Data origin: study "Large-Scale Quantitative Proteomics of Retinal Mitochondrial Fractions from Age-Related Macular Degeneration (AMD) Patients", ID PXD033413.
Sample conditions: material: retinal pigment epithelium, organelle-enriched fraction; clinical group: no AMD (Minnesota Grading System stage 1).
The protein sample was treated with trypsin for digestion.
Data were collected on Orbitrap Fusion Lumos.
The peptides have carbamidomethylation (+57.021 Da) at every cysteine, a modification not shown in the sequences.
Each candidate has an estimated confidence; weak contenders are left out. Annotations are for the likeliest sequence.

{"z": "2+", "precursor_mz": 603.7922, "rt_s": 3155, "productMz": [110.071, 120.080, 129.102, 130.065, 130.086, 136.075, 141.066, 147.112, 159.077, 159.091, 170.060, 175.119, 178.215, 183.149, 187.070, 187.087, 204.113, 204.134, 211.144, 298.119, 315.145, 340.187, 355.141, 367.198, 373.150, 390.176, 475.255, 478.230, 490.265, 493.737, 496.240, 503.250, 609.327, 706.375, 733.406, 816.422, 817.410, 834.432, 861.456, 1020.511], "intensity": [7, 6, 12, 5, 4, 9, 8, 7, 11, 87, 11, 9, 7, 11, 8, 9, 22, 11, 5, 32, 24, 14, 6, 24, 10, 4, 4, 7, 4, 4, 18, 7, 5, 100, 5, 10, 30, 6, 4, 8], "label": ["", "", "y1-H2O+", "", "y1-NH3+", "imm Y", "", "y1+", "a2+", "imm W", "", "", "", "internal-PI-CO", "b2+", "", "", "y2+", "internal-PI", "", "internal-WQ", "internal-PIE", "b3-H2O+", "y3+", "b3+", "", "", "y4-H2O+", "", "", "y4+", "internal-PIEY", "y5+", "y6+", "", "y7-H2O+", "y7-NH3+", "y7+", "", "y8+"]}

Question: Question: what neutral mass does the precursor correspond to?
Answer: By the relation M = (m/z − 1.00728) × 2, M is 1205.570 Da.

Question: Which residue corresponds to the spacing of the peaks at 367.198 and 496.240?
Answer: Delta = 129.042; match: glutamate (E) (residue mass 129.043).

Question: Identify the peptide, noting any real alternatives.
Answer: GEWQPIEYGK
Estimated probability: 99%
Other possibilities: none in contention

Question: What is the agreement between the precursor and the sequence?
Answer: From the calculated m/z, 603.7931, an error of -1.5 ppm follows.

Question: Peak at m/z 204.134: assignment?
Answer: m/z 204.134 represents y2+, namely the last 2 residues (GK), charge 1+.

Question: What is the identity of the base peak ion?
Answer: Assignment for m/z 706.375: y6+, i.e. the last 6 residues (PIEYGK), charge 1+.

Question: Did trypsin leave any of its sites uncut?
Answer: None present.